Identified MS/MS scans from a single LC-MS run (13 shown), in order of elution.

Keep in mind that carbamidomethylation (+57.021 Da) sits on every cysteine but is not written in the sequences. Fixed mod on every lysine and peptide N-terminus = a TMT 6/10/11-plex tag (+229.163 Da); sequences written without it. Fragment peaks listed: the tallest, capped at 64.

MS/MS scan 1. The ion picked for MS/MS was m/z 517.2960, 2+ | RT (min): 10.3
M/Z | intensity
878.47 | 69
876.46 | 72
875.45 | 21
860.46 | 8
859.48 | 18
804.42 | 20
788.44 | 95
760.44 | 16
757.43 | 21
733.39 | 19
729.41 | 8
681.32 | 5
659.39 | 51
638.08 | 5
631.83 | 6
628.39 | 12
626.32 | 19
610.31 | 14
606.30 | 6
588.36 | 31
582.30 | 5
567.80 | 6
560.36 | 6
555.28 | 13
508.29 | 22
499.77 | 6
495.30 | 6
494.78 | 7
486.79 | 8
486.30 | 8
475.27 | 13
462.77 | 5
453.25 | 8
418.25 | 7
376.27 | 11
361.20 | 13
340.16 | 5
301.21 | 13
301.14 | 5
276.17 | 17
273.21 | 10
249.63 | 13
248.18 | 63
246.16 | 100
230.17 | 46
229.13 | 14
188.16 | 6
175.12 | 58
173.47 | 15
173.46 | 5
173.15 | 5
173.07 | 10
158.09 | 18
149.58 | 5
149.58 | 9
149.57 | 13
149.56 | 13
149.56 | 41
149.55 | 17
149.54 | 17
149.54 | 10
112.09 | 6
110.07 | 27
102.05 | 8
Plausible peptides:
#1 ASSLAEAR	99%
Precursor mass error: +0.8 ppm
Explained intensity: 44%
Fragment annotation:
102.05  immonium E
112.09  immonium R-NH3
158.09  y1-NH3
175.12  y1
229.13  y2-NH3
230.17  intact tag
246.16  y2
273.21  a1
301.21  b1
475.27  b3
508.29  prec-H2O++
560.36  a4
588.36  b4
659.39  b5
733.39  y7
760.44  a6
788.44  b6
859.48  b7

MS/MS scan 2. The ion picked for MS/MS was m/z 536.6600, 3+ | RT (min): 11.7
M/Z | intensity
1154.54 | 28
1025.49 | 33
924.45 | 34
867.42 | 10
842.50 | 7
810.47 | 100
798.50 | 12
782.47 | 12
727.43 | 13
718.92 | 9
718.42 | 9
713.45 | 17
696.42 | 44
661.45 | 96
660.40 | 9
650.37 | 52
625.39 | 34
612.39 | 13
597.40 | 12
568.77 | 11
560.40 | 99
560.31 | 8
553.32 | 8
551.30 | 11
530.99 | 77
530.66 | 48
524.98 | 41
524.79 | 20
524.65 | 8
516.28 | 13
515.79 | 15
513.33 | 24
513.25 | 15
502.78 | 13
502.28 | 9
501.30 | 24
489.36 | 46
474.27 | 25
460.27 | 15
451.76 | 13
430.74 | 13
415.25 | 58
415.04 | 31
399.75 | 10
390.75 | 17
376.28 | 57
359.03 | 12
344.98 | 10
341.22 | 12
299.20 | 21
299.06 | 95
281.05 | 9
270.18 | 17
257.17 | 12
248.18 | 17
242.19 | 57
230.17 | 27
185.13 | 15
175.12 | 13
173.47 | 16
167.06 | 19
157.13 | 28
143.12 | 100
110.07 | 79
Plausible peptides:
#1 GQPIANHTALK	99%
Precursor mass error: +1.3 ppm
Explained intensity: 53%
Fragment annotation:
110.07  immonium H
157.13  int(IA-CO)
185.13  int(IA)
230.17  intact tag
376.28  y1
390.75  y5-H2O++
399.75  y5++
415.25  b2
474.27  b7++
489.36  y2
515.79  b8-H2O++
516.28  b8-NH3++
524.79  b8++
530.66  prec-H2O+++
530.99  prec-NH3+++
551.30  b9-H2O++
560.31  b9++
560.40  y3
597.40  a4
625.39  b4
661.45  y4
696.42  b5
782.47  a6
798.50  y5
810.47  b6

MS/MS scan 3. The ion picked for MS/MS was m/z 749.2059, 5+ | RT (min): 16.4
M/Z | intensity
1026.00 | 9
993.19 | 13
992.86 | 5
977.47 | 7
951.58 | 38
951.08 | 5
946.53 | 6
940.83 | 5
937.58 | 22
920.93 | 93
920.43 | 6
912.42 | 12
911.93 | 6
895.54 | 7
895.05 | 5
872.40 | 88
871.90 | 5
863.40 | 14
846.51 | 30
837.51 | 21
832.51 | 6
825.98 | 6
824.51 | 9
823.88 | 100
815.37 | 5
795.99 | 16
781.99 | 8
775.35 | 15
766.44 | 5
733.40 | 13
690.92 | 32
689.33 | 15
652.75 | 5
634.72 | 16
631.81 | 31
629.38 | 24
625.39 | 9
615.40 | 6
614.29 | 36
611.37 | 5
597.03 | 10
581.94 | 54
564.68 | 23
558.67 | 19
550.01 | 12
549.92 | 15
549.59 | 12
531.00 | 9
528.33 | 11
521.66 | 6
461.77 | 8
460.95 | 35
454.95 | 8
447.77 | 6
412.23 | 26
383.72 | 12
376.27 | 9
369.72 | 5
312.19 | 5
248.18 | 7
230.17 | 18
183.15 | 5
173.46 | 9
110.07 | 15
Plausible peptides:
#1 GGLATHGVTKPLTPLPPPGDDEREDNNEK	99%
Precursor mass error: -0.3 ppm
Explained intensity: 85%
Fragment annotation:
110.07  immonium H
230.17  intact tag
312.19  int(PLT)
376.27  y1
383.72  b6++
412.23  b7++
460.95  b10+++
461.77  b8++
528.33  b4
531.00  b12+++
549.59  y12+++
549.92  y12+++ isotope
564.68  b13+++
581.94  y13+++
597.03  b14+++
611.37  b5-H2O
614.29  y14+++
615.40  int(GVTK)
629.38  b5
631.81  y8++
634.72  b15+++
689.33  y9++
690.92  b10++
733.40  y4
766.44  b6
775.35  y11++
795.99  b12++
815.37  y12-NH3++
823.88  y12++
837.51  b13-H2O++
846.51  b13++
863.40  y13-H2O++
872.40  y13++
895.05  b14++
895.54  b14++ isotope
911.93  y14-H2O++
912.42  y14-NH3++
920.93  y14++
940.83  y21+++
951.58  b15++
977.47  y6
992.86  y23+++
993.19  y23+++ isotope
1026.00  y16++

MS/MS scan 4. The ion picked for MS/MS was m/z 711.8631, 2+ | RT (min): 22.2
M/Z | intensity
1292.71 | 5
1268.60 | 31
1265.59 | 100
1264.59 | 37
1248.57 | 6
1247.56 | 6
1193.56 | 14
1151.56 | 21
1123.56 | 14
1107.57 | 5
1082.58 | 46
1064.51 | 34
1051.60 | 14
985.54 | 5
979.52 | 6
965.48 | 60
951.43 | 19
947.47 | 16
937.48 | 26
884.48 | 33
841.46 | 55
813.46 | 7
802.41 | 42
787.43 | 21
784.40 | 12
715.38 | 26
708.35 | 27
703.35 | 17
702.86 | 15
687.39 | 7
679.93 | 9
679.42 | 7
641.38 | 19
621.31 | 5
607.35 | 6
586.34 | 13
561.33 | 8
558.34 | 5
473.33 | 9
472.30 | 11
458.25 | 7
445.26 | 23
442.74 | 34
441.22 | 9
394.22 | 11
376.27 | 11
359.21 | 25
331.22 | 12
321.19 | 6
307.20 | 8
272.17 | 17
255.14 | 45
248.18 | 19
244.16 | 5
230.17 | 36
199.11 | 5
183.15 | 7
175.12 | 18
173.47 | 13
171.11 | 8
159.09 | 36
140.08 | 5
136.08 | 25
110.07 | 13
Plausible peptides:
#1 ELNESYWPR	99%
Precursor mass error: -1.8 ppm
Explained intensity: 49%
Fragment annotation:
136.08  immonium Y
159.09  immonium W
175.12  y1
230.17  intact tag
255.14  y2-NH3
272.17  y2
331.22  a1
359.21  b1
441.22  y3-NH3
458.25  y3
472.30  b2
558.34  a3
586.34  b3
621.31  y4
687.39  a4
702.86  prec-H2O++
703.35  prec-NH3++
708.35  y5
715.38  b4
784.40  b5-H2O
802.41  b5
937.48  a6
947.47  b6-H2O
951.43  y7
965.48  b6
1064.51  y8
1123.56  a7
1151.56  b7
Probably mixed in: SQPVAEPLPTPPESSVLR (3+, m/z 711.73): b2 445.26, y5 561.33, b4 641.38, y7 787.43, b6 841.46, y8 884.48, b8 1051.60, y10 1082.58, y12 1292.71

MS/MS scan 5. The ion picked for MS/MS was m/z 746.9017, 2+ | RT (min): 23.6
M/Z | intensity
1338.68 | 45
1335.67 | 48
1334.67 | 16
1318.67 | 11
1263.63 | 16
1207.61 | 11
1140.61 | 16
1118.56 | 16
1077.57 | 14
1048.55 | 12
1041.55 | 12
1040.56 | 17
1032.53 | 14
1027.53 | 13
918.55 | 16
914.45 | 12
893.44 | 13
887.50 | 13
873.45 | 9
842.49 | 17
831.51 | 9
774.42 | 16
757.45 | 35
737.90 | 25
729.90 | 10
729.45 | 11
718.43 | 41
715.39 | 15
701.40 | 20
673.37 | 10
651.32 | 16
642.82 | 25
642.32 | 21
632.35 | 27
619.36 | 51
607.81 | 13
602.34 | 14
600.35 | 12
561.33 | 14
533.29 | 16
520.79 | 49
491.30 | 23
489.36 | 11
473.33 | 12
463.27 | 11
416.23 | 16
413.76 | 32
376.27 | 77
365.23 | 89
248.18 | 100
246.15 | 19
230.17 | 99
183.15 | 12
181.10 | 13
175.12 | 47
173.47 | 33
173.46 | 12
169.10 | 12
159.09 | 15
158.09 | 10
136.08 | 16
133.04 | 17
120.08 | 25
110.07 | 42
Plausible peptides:
#1 GEALSSLCALSR	90%
Precursor mass error: -2.0 ppm
Explained intensity: 20%
Fragment annotation:
133.04  immonium C(cam)
158.09  y1-NH3
175.12  y1
230.17  intact tag
416.23  b2
600.35  b4
737.90  prec-H2O++
774.42  b6
887.50  b7
893.44  y8
1077.57  y10
1118.56  b9
1318.67  b11

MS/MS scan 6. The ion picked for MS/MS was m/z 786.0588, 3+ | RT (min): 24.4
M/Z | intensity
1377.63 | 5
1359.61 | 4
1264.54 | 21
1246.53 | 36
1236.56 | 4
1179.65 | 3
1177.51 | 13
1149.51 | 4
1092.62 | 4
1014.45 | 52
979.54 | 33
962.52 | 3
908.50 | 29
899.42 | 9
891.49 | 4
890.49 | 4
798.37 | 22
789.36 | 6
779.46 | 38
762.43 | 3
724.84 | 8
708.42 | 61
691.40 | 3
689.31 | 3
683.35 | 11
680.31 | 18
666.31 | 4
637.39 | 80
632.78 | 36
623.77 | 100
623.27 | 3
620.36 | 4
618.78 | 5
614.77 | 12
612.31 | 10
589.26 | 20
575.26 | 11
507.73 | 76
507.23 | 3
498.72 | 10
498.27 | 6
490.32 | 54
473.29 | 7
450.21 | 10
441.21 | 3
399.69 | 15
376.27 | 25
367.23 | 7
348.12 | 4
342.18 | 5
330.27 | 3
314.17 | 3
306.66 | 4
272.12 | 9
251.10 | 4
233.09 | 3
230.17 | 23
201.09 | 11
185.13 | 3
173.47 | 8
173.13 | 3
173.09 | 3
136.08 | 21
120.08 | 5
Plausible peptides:
#1 HMNADTDYSIAEAAFNK	99%
Precursor mass error: -1.1 ppm
Explained intensity: 94%
Fragment annotation:
120.08  immonium F
136.08  immonium Y
173.09  int(AE-CO)
185.13  int(IA)
201.09  int(AE)
230.17  intact tag
233.09  int(YS-H2O)
251.10  int(YS)
272.12  int(AEA)
306.66  b3++
314.17  int(IAE)
342.18  b4++
367.23  b1
376.27  y1
399.69  b5++
441.21  b6-H2O++
450.21  b6++
473.29  y2-NH3
490.32  y2
498.27  b2
498.72  b7-H2O++
507.73  b7++
589.26  b8++
612.31  b3
620.36  y3-NH3
623.77  b9-H2O++
632.78  b9++
637.39  y3
680.31  b10-H2O++
683.35  b4
689.31  b10++
691.40  y4-NH3
708.42  y4
724.84  b11++
762.43  y5-NH3
779.46  y5
789.36  b12++
798.37  b5
890.49  y6-H2O
899.42  b6
908.50  y6
979.54  y7
1014.45  b7
1092.62  y8
1149.51  a8
1177.51  b8
1179.65  y9
1236.56  a9
1246.53  b9-H2O
1264.54  b9
1359.61  b10-H2O
1377.63  b10

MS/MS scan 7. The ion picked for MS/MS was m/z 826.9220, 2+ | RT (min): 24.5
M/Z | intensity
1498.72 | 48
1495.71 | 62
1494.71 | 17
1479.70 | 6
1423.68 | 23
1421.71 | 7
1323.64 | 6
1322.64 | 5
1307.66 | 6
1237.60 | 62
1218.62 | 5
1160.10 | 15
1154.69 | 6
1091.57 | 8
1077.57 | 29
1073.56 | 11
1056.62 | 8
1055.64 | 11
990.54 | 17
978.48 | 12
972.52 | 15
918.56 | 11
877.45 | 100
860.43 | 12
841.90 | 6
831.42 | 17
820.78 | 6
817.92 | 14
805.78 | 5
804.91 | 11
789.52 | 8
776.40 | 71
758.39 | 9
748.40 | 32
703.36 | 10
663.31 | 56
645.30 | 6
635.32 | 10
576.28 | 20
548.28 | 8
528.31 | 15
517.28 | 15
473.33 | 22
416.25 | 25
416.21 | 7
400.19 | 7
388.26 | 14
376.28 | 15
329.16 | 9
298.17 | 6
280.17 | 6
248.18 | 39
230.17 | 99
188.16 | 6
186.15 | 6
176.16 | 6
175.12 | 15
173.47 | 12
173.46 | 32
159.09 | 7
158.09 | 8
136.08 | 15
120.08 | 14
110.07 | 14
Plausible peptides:
#1 WCSIPVTYAGGGR	99%
Precursor mass error: -3.0 ppm
Explained intensity: 58%
Fragment annotation:
136.08  immonium Y
158.09  y1-NH3
159.09  immonium W
175.12  y1
230.17  intact tag
280.17  int(SIP-H2O)
298.17  int(SIP)
329.16  y4-NH3
388.26  a1
400.19  y5-NH3
416.25  b1
548.28  a2
576.28  b2
635.32  a3
645.30  b3-H2O
663.31  b3
748.40  a4
758.39  b4-H2O
776.40  b4
817.92  prec-H2O++
860.43  y9-NH3
877.45  y9
972.52  b6
990.54  y10
1073.56  b7
1077.57  y11
1218.62  b8-H2O
1237.60  y12
1307.66  b9
1421.71  b11

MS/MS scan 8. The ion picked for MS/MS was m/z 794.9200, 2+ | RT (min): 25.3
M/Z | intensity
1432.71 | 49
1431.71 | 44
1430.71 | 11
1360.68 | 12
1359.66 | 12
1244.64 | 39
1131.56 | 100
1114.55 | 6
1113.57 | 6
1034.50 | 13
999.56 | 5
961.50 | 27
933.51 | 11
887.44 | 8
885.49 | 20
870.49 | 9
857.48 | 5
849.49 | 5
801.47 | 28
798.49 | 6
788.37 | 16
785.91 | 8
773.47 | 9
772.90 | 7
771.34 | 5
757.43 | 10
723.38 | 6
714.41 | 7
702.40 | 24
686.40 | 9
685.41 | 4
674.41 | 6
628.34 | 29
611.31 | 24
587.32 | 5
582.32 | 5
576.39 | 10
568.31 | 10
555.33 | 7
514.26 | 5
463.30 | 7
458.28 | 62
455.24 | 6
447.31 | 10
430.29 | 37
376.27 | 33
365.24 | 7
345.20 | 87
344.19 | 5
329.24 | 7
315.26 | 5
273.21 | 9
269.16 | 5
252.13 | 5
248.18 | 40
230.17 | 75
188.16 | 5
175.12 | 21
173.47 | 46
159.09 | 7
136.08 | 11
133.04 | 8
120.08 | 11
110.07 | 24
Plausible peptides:
#1 DLPFVCPPTGTR	99%
Precursor mass error: -1.7 ppm
Explained intensity: 57%
Fragment annotation:
120.08  immonium F
133.04  immonium C(cam)
175.12  y1
230.17  intact tag
344.19  int(PFV)
345.20  b1
430.29  a2
458.28  b2
514.26  y5-NH3
555.33  b3
611.31  y6-NH3
628.34  y6
674.41  a4
702.40  b4
771.34  y7-NH3
773.47  a5
785.91  prec-H2O++
788.37  y7
801.47  b5
887.44  y8
961.50  b6
1034.50  y9
1131.56  y10
1244.64  y11

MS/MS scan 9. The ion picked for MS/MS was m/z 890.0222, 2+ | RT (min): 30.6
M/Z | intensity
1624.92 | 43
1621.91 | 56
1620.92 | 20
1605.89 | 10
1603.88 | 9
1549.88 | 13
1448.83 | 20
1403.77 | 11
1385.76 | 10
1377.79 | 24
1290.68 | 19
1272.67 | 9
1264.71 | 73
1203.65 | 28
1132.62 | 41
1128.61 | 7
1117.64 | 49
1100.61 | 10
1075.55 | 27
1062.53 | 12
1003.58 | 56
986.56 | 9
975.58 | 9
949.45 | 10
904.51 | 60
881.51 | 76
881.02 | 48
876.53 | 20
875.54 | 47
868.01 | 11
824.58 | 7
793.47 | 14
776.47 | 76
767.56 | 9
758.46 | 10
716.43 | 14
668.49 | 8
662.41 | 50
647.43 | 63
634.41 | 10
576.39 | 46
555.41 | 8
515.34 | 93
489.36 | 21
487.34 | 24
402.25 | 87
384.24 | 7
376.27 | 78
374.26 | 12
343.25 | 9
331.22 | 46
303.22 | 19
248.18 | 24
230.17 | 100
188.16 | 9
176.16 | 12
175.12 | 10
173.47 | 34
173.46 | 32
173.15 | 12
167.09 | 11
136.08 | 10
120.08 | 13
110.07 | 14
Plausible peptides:
#1 TAIFNQVEASLK	99%
Precursor mass error: -2.5 ppm
Explained intensity: 69%
Fragment annotation:
120.08  immonium F
230.17  intact tag
303.22  a1
331.22  b1
374.26  a2
376.27  y1
384.24  b2-H2O
402.25  b2
487.34  a3
489.36  y2
515.34  b3
576.39  y3
634.41  a4
647.43  y4
662.41  b4
758.46  y5-H2O
875.54  y6
881.02  prec-H2O++
881.51  prec-NH3++
904.51  b6
975.58  a7
1003.58  b7
1100.61  y8-NH3
1117.64  y8
1132.62  b8
1203.65  b9
1264.71  y9
1272.67  b10-H2O
1290.68  b10
1377.79  y10
1385.76  b11-H2O
1403.77  b11
1448.83  y11

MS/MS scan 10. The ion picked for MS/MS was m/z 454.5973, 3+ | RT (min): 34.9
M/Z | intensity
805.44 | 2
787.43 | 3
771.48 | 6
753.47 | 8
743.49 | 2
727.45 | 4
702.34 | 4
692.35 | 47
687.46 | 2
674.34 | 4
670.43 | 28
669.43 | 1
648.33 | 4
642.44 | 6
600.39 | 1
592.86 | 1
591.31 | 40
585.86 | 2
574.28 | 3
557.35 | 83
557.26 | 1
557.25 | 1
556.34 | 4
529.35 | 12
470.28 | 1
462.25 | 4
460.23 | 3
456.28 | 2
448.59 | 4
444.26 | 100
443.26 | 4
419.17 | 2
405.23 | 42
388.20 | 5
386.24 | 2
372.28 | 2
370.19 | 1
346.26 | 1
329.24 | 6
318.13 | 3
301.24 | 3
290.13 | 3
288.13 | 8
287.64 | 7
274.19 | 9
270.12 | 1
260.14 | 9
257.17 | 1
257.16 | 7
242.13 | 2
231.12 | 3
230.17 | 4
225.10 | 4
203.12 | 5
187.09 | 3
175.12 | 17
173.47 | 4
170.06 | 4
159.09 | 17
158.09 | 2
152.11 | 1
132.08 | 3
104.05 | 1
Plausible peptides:
#1 VDLLTWMVR	99%
Precursor mass error: -2.9 ppm
Explained intensity: 88%
Fragment annotation:
104.05  immonium M
158.09  y1-NH3
159.09  immonium W
175.12  y1
203.12  int(MV-CO)
230.17  intact tag
231.12  int(MV)
257.16  y2-NH3
260.14  int(TW-CO)
270.12  int(TW-H2O)
274.19  y2
287.64  y4-NH3++
288.13  int(TW)
290.13  int(WM-CO)
301.24  a1
318.13  int(WM)
329.24  b1
388.20  y3-NH3
405.23  y3
419.17  int(TWM)
444.26  b2
448.59  prec-H2O+++
529.35  a3
557.35  b3
574.28  y4-NH3
591.31  y4
642.44  a4
670.43  b4
674.34  y5-H2O
692.35  y5
743.49  a5
753.47  b5-H2O
771.48  b5
787.43  y6-H2O
805.44  y6

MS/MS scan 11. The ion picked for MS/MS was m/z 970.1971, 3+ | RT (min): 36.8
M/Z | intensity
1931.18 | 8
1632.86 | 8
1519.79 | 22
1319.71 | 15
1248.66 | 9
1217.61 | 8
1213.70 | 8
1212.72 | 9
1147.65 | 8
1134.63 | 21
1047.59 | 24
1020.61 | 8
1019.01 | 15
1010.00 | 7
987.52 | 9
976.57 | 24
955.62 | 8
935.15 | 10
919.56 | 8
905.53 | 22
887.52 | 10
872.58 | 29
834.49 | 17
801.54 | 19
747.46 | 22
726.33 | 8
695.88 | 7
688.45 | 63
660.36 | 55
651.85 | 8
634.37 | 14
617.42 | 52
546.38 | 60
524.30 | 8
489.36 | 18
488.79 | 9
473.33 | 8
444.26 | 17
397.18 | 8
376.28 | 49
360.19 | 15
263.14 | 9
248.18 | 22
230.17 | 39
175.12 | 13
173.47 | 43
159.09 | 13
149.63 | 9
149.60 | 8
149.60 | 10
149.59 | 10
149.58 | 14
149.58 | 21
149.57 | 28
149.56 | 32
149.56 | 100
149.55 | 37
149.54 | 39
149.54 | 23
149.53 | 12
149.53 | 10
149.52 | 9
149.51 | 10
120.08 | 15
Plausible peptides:
#1 AVSFLSAAASNAAEIEQM[Oxidation]ALAAGLK	99%
Precursor mass error: -3.0 ppm
Explained intensity: 39%
Fragment annotation:
120.08  immonium F
230.17  intact tag
376.28  y1
489.36  y2
546.38  y3
617.42  y4
634.37  b4
688.45  y5
747.46  b5
801.54  y6
834.49  b6
872.58  y7
887.52  b7-H2O
905.53  b7
1134.63  b10
1212.72  y10-CH4SO
1319.71  b12
1519.79  b14
1632.86  b15

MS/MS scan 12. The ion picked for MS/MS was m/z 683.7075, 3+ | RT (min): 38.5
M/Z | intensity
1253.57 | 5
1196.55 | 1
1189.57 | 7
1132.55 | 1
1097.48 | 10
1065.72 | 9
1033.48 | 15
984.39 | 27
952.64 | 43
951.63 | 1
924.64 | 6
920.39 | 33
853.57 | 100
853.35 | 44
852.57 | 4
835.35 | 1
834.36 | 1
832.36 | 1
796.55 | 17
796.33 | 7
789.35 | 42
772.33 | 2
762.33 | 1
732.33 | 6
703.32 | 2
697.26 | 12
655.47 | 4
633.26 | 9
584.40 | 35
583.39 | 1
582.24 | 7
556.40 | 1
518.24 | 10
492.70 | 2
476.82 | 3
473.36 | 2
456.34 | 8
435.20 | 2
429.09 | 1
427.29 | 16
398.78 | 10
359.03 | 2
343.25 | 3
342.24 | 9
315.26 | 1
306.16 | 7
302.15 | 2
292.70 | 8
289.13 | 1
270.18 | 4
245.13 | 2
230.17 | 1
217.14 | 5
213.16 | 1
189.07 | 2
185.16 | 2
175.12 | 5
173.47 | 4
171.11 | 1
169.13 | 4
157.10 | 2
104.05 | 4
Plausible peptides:
#1 LIQVLGVLMGVDM[Oxidation]EMR	99%
Precursor mass error: -1.4 ppm
Explained intensity: 87%
Fragment annotation:
104.05  immonium M
157.10  int(GV)
171.11  int(LG)
175.12  y1
185.16  int(VL-CO)
189.07  int(MG)
213.16  int(VL)
217.14  int(LM-CO)
230.17  intact tag
245.13  int(LM)
270.18  int(VLG)
289.13  y2-NH3
302.15  int(LMG)
306.16  y2
315.26  a1
343.25  b1
435.20  y3
456.34  b2
492.70  y8++
518.24  y4-CH4SO
556.40  a3
582.24  y4
584.40  b3
633.26  y5-CH4SO
697.26  y5
732.33  y6-CH4SO
789.35  y7-CH4SO
796.33  y6
796.55  b5
835.35  y7-H2O
853.35  y7
853.57  b6
920.39  y8-CH4SO
924.64  a7
952.64  b7
984.39  y8
1033.48  y9-CH4SO
1065.72  b8
1097.48  y9
1132.55  y10-CH4SO
1189.57  y11-CH4SO
1196.55  y10
1253.57  y11

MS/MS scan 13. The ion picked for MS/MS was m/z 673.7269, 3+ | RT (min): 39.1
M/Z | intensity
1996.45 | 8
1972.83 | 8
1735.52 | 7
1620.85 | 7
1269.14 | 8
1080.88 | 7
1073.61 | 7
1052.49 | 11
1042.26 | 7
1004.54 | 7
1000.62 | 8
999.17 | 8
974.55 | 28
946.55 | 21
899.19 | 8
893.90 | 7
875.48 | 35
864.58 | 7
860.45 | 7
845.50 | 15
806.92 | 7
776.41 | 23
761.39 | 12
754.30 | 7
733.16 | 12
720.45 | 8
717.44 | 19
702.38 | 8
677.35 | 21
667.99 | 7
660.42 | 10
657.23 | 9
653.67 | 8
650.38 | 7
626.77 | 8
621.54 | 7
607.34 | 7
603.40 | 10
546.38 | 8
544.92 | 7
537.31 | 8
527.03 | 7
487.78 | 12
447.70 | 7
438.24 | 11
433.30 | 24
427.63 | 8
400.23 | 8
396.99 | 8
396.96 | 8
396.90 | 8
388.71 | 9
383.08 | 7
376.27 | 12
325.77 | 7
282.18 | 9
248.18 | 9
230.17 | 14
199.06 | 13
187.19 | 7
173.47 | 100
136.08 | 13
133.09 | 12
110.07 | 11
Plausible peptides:
#1 FDGQVVVVTGAGGGLGK	99%
Precursor mass error: +1.1 ppm
Explained intensity: 33%
Fragment annotation:
230.17  intact tag
376.27  y1
433.30  y2
546.38  y3
603.40  y4
660.42  y5
677.35  b4
717.44  y6
776.41  b5
845.50  y8
875.48  b6
946.55  y9
974.55  b7
1073.61  b8

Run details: Organism: Thermochaetoides thermophila. Conditions of this sample: strain: CGMCC 3.17990; material: mycelium; medium: CCM medium; time: 3 days growth; temperature: 30, 50 and 55 °C mixed in one TMT set; fraction: 15. Protein digestion was performed with trypsin. MS instrument: Q Exactive Plus | fragmentation: HCD.